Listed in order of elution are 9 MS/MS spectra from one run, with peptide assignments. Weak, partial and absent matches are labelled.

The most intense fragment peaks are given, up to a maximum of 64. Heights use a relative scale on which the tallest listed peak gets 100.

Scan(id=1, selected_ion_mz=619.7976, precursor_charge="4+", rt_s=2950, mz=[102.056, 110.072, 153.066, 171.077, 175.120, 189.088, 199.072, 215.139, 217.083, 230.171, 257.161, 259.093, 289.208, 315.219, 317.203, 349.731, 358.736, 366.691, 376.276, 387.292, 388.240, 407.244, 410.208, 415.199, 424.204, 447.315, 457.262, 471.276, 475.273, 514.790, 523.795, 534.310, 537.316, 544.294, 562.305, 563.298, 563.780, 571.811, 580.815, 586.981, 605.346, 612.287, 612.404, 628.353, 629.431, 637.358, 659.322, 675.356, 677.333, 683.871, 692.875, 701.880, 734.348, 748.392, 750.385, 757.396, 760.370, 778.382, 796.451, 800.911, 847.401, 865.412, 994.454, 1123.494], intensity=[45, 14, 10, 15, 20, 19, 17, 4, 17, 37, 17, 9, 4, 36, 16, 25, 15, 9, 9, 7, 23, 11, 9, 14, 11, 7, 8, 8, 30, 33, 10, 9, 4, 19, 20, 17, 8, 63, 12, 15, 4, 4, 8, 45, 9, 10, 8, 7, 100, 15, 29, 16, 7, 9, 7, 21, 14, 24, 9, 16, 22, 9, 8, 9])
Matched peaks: y1 (175.120) | y3 (629.431) | y3^2 (315.219) | y7^2 (563.780) | b1 (317.203) | b2 (388.240) | b3 (475.273) | b4 (562.305) | b5 (677.333) | b6 (778.382) | b7 (865.412) | b8 (994.454) | b9 (1123.494) | y3-NH3 (612.404) | y4-H3PO4^2 (349.731) | y5-H3PO4^2 (407.244) | y6-H3PO4^2 (471.276) | y7-H3PO4^2 (514.790) | y8-H3PO4^2 (571.811) | y8-NH3^2 (612.287) | y9-H3PO4^2 (628.353) | y10-H3PO4^2 (692.875) | y11-H3PO4^2 (757.396) | y12-H3PO4^2 (800.911) | b3-H2O (457.262) | b4-H2O (544.294) | b5-H2O (659.322) | b6-H2O (760.370) | b7-H2O (847.401) | a1 (289.208) | a4 (534.310) | a6 (750.385) | internal TS-H2O (171.077) | internal TS (189.088) | internal DT-H2O (199.072) | internal DT (217.083) | internal EE (259.093) | immonium E (102.056) | cleaved tag (230.171)
Candidate sequences:
1. [+229.1629]-SASSDTSEELNSQDS[+79.9663]PK[+229.1629]R, probability 0.98
Matched intensity: 76%

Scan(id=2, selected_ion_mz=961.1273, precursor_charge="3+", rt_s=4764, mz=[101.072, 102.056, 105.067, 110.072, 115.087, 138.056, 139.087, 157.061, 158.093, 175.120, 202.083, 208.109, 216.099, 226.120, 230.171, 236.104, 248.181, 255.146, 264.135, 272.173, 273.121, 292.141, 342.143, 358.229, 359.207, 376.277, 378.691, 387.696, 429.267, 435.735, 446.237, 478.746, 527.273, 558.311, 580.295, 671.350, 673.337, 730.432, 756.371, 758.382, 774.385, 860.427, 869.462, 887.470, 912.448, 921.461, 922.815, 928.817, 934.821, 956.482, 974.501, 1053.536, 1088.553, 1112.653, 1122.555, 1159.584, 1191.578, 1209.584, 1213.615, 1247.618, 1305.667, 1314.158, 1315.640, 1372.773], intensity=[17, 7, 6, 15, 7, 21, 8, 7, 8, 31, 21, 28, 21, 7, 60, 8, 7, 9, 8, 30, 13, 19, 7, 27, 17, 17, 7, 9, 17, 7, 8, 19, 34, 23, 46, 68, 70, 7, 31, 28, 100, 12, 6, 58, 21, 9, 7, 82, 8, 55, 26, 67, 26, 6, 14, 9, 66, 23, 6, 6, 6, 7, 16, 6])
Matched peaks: y1 (175.120) | y2 (272.173) | y3 (359.207) | y4 (446.237) | y6 (671.350) | y7 (758.382) | y9 (956.482) | y9^2 (478.746) | y10 (1053.536) | y10^2 (527.273) | b1 (358.229) | b2 (429.267) | b3 (558.311) | b4 (673.337) | b5 (774.385) | b6 (887.470) | b7 (974.501) | b8 (1088.553) | b9 (1159.584) | y1-NH3 (158.093) | y2-NH3 (255.146) | y11-H3PO4 (1122.555) | y12-H3PO4 (1209.584) | b5-H2O (756.371) | b6-H2O (869.462) | b11-H2O (1315.640) | internal SN (202.083) | internal SQ (216.099) | internal PQ (226.120) | internal SNA (273.121) | immonium Q (101.072) | immonium E (102.056) | cleaved tag (230.171)
Candidate sequences:
1. [+229.1629]-QAEDTISNASSQLSS[+79.9663]PPTSPQSSPR, probability 0.95
Matched intensity: 67%

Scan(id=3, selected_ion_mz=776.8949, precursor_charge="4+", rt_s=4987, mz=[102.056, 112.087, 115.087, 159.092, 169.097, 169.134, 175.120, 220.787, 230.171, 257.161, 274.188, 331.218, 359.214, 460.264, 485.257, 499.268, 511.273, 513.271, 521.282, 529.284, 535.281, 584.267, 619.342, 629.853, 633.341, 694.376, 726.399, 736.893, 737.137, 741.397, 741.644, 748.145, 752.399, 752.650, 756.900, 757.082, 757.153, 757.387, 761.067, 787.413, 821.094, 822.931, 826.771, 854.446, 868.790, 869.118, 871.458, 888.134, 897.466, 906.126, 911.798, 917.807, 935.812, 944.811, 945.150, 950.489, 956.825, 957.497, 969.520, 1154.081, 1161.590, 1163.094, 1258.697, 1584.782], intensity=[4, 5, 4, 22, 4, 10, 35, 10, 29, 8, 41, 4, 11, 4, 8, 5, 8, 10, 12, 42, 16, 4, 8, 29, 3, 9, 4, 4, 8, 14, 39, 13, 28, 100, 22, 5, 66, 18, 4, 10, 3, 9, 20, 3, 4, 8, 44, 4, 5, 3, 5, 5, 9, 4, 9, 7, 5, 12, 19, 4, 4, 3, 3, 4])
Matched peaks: y1 (175.120) | y2 (274.188) | y6 (757.387) | y9 (1258.697) | y9^2 (629.853) | y10^2 (694.376) | y11^2 (787.413) | y12^2 (822.931) | y13^2 (871.458) | y15^2 (969.520) | y20^3 (826.771) | b1 (359.214) | b2 (460.264) | b8^2 (584.267) | y2-NH3 (257.161) | b3-H3PO4 (529.284) | b8-H3PO4^2 (535.281) | b10-H3PO4^2 (633.341) | a1 (331.218) | precursor-H3PO4^4 (752.399) | internal PA (169.097) | immonium E (102.056) | immonium R-NH3 (112.087) | immonium W (159.092) | cleaved tag (230.171)
Candidate sequences:
1. [+229.1629]-ETS[+79.9663]PTRGEPVPAWEGK[+229.1629]SPEQEVR, probability 0.95
Matched intensity: 48%

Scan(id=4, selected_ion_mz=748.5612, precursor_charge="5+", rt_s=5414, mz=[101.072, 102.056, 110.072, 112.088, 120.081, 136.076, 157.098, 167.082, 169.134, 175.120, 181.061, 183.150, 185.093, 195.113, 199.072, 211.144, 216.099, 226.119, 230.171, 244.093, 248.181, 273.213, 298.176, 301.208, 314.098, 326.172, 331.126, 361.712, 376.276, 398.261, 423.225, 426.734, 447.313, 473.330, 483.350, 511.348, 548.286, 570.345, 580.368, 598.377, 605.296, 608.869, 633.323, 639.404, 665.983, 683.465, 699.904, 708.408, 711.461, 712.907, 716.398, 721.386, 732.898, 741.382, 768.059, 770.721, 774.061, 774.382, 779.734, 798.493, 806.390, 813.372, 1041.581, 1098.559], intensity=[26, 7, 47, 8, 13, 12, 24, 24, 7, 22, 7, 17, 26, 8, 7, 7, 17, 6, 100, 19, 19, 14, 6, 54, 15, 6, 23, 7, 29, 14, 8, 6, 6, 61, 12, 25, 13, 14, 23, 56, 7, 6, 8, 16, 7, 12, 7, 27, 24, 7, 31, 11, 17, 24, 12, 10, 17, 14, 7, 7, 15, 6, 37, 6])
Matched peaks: y1 (376.276) | y2 (473.330) | b1 (301.208) | b2 (398.261) | b3 (511.348) | b4 (598.377) | b5 (711.461) | b6 (798.493) | b8 (1041.581) | y4-H3PO4 (639.404) | b4-H2O (580.368) | a1 (273.213) | a3 (483.350) | a5 (683.465) | internal PIS (298.176) | internal SQD (331.126) | immonium Q (101.072) | immonium R-NH3 (112.088) | cleaved tag (230.171)
Candidate sequences:
1. [+229.1629]-APISLSQDPS[+79.9663]PPLNGSTTSC[+57.0215]GPDRRTPS[+79.9663]PK[+229.1629], probability 0.30
2. [+229.1629]-APISLSQDPSPPLNGSTTSC[+57.0215]GPDRRT[+79.9663]PS[+79.9663]PK[+229.1629], probability 0.30
3. [+229.1629]-APISLSQDPSPPLNGSTTS[+79.9663]C[+57.0215]GPDRRTPS[+79.9663]PK[+229.1629], probability 0.05
4. [+229.1629]-APISLSQDPSPPLNGS[+79.9663]TTSC[+57.0215]GPDRRTPS[+79.9663]PK[+229.1629], probability 0.05
The site of the modification is ambiguous.

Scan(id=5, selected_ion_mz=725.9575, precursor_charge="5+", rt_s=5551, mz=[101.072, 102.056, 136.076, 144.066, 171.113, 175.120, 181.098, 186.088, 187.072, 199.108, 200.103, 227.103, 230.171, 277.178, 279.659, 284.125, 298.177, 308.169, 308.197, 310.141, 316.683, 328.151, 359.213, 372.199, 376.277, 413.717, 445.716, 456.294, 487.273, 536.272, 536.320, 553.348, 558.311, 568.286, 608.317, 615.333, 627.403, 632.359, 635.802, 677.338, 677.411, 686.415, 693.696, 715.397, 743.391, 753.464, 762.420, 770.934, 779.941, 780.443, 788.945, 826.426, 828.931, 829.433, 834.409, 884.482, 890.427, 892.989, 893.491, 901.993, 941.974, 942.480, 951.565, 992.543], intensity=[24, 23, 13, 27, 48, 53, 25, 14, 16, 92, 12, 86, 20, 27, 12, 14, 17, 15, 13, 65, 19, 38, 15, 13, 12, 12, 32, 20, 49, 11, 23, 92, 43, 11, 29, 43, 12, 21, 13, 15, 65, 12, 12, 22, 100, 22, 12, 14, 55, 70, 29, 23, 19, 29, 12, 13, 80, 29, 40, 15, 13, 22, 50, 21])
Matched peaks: y1 (175.120) | y4 (456.294) | y5 (553.348) | y5^2 (277.178) | y7 (753.464) | y9 (951.565) | y15^2 (828.931) | y17^2 (941.974) | b1 (359.213) | b2 (487.273) | b3 (558.311) | b4 (615.333) | b5 (743.391) | b6 (890.427) | y5-NH3 (536.320) | y15-H3PO4^2 (779.941) | y17-H3PO4^2 (892.989) | b6-CH4SO (826.426) | a5 (715.397) | internal AAG (200.103) | internal GEP (284.125) | internal SLP (298.177) | internal LPP (308.197) | internal PET-H2O (310.141) | internal PET (328.151) | immonium Q (101.072) | immonium E (102.056) | cleaved tag (230.171) | y15-H3PO4^2 13C (780.443) | y15^2 13C (829.433) | y17-H3PO4^2 13C (893.491) | y17^2 13C (942.480)
Candidate sequences:
1. [+229.1629]-EQAGQM[+15.9949]PETAAGEPTPEPPRTSS[+79.9663]PTSLPPLAR, probability 0.65
2. [+229.1629]-EQAGQM[+15.9949]PETAAGEPTPEPPRTS[+79.9663]SPTSLPPLAR, probability 0.15
3. [+229.1629]-EQAGQM[+15.9949]PETAAGEPTPEPPRT[+79.9663]SSPTSLPPLAR, probability 0.05
The site of the modification is ambiguous.

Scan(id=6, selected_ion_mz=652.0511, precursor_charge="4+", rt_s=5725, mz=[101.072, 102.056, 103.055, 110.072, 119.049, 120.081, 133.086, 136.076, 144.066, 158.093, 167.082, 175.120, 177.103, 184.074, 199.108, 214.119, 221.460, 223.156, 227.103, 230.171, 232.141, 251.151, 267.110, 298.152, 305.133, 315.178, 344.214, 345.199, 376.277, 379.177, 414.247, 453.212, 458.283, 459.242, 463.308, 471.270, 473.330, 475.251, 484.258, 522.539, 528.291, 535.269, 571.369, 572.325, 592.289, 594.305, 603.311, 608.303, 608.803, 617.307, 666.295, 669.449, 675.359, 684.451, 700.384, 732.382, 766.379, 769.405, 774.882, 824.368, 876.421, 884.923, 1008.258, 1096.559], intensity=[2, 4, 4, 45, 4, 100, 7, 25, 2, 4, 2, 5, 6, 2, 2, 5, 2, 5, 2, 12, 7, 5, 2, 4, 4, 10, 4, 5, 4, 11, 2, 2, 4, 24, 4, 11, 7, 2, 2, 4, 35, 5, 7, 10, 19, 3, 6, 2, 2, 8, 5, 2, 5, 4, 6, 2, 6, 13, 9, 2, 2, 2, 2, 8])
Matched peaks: y1 (175.120) | y2 (232.141) | y3 (379.177) | y5 (535.269) | y6 (592.289) | b1 (344.214) | b2 (459.242) | b3 (572.325) | b4 (700.384) | b9^2 (666.295) | y1-NH3 (158.093) | y3-CH4SO (315.178) | y4-CH4SO (414.247) | y5-CH4SO (471.270) | y6-CH4SO (528.291) | y7-CH4SO (675.359) | y8-CH4SO (732.382) | b5-H3PO4 (769.405) | b8-H3PO4 (1096.559) | b9-H3PO4^2 (617.307) | b12-H3PO4^2 (774.882) | b14-H3PO4^2 (884.923) | internal PT (199.108) | internal GGV (214.119) | internal HI-CO (223.156) | internal HI (251.151) | internal EH (267.110) | internal HISD (453.212) | immonium Q (101.072) | immonium E (102.056) | immonium H (110.072) | immonium F (120.081) | immonium Y (136.076) | cleaved tag (230.171)
Candidate sequences:
1. [+229.1629]-NDLQS[+79.9663]PTEHISDYGFGGVM[+15.9949]GR, probability 0.95
Matched intensity: 79%

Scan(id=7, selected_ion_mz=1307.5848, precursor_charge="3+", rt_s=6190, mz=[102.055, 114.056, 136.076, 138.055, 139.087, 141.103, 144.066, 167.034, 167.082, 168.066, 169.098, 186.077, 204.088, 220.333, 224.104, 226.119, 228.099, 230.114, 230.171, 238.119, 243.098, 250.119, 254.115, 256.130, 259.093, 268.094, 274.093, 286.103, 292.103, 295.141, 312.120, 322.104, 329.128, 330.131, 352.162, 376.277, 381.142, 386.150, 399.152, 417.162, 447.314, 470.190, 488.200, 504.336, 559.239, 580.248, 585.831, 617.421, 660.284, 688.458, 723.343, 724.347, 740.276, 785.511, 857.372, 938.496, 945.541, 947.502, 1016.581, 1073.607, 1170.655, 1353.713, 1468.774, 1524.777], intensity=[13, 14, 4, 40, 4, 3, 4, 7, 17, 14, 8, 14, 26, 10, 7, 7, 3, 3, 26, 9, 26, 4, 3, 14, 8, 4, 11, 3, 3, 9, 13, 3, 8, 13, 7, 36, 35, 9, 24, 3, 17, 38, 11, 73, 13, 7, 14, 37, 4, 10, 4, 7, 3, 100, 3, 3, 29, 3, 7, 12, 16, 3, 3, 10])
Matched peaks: y1 (376.277) | y2 (447.314) | y3 (504.336) | y4 (617.421) | y5 (688.458) | y6 (785.511) | y7 (945.541) | y8 (1016.581) | y9 (1073.607) | y10 (1170.655) | y10^2 (585.831) | b1 (114.056) | b2 (243.098) | b3 (330.131) | b4 (417.162) | b5 (488.200) | b6 (559.239) | b7 (660.284) | y13-H3PO4 (1353.713) | y16-H3PO4 (1524.777) | b3-H2O (312.120) | b4-H2O (399.152) | b5-H2O (470.190) | b9-H3PO4 (857.372) | internal PA-CO (141.103) | internal PA (169.098) | internal PGA (226.119) | internal TQ (230.114) | internal PSA-H2O (238.119) | internal PSA (256.130) | internal AC[+57.0215]P (329.128) | internal PGAC[+57.0215] (386.150) | immonium E (102.055) | cleaved tag (230.171)
Candidate sequences:
1. [+42.0106]-AESSAATQS[+79.9663]PSVSSSSSGAEPSALGGGGGS[+79.9663]PGAC[+57.0215]PALGAK[+229.1629], probability 0.75

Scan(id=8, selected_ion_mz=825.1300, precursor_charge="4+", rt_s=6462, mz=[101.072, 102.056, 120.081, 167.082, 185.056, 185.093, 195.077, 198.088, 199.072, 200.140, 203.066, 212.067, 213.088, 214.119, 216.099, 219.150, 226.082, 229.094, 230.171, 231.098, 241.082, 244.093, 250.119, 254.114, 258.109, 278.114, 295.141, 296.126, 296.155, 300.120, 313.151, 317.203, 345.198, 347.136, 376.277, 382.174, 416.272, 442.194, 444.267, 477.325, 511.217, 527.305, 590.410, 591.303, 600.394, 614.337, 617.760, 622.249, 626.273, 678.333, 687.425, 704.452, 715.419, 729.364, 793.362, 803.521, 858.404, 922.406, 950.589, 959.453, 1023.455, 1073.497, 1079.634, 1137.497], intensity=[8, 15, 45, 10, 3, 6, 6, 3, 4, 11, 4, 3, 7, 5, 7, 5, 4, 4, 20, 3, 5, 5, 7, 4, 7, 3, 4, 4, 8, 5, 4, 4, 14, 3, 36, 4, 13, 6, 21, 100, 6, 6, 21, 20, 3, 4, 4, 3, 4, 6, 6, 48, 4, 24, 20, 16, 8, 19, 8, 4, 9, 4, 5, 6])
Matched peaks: y1 (376.277) | y2 (477.325) | y3 (590.410) | y4 (704.452) | y5 (803.521) | y6 (950.589) | y7 (1079.634) | y14^2 (959.453) | b1 (345.198) | b2 (444.267) | b3 (591.303) | b4 (678.333) | b5 (793.362) | b6 (922.406) | b7 (1023.455) | b8 (1137.497) | y4-NH3 (687.425) | b3-CH4SO (527.305) | b4-CH4SO (614.337) | b5-CH4SO (729.364) | b6-CH4SO (858.404) | b8-CH4SO (1073.497) | a1 (317.203) | a2 (416.272) | internal PS-H2O (167.082) | internal SD-H2O (185.056) | internal PS (185.093) | internal TN-H2O (198.088) | internal SD (203.066) | internal ET-H2O (213.088) | internal VN (214.119) | internal TN (216.099) | internal NE-H2O (226.082) | internal NN (229.094) | internal ET (231.098) | internal NE (244.093) | internal QE (258.109) | internal PSQ-H2O (295.141) | internal PSQ (313.151) | internal PSQE (442.194) | immonium Q (101.072) | immonium E (102.056) | immonium F (120.081) | cleaved tag (230.171)
Candidate sequences:
1. [+229.1629]-DVM[+15.9949]SDETNNEETES[+79.9663]PSQEFVNITK[+229.1629], probability 0.75
2. [+229.1629]-DVM[+15.9949]SDETNNEETESPS[+79.9663]QEFVNITK[+229.1629], probability 0.10
3. [+229.1629]-DVM[+15.9949]SDETNNEET[+79.9663]ESPSQEFVNITK[+229.1629], probability 0.10
The site of the modification is ambiguous.

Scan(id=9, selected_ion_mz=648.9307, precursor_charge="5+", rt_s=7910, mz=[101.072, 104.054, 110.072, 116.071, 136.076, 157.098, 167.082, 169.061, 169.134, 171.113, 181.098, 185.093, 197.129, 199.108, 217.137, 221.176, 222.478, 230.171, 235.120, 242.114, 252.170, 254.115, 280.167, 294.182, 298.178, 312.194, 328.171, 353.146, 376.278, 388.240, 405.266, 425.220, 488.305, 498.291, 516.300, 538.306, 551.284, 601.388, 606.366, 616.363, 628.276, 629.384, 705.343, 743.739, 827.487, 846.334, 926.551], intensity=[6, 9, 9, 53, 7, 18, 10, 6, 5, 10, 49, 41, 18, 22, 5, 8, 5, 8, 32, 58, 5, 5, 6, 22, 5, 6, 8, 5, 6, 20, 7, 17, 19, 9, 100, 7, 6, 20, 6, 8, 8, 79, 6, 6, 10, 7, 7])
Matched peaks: y1 (116.071) | b2 (388.240) | b3 (516.300) | b4 (629.384) | b6 (827.487) | b7 (926.551) | y2-H2O (185.093) | y3-H2O (242.114) | b3-H2O (498.291) | a3 (488.305) | a4 (601.388) | internal PV-CO (169.134) | internal PT-CO (171.113) | internal PT-H2O (181.098) | internal PV (197.129) | internal PT (199.108) | internal PH (235.120) | internal PTV-H2O (280.167) | internal PPV (294.182) | internal PTV (298.178) | internal LPT (312.194) | internal PVM (328.171) | internal PPVM (425.220) | internal PPVMI (538.306) | internal PHTEY (628.276) | immonium Q (101.072) | immonium M (104.054) | immonium H (110.072) | immonium Y (136.076) | cleaved tag (230.171)
Candidate sequences:
1. [+229.1629]-GTQLPTVS[+79.9663]PSPPVMIPTVPHTEYIEGSP, probability 0.40
2. [+229.1629]-GTQLPTVSPSPPVMIPTVPHTEYIEGS[+79.9663]P, probability 0.10
3. [+229.1629]-GTQLPTVSPS[+79.9663]PPVMIPTVPHTEYIEGSP, probability 0.05
The site of the modification is ambiguous.

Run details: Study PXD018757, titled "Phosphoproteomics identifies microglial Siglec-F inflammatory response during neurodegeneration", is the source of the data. The sample was taken from Mus musculus. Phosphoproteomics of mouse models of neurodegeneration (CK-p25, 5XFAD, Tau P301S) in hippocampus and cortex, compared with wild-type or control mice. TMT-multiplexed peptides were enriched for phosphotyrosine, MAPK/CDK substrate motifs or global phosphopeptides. Digest: trypsin. Ions fragmented via HCD.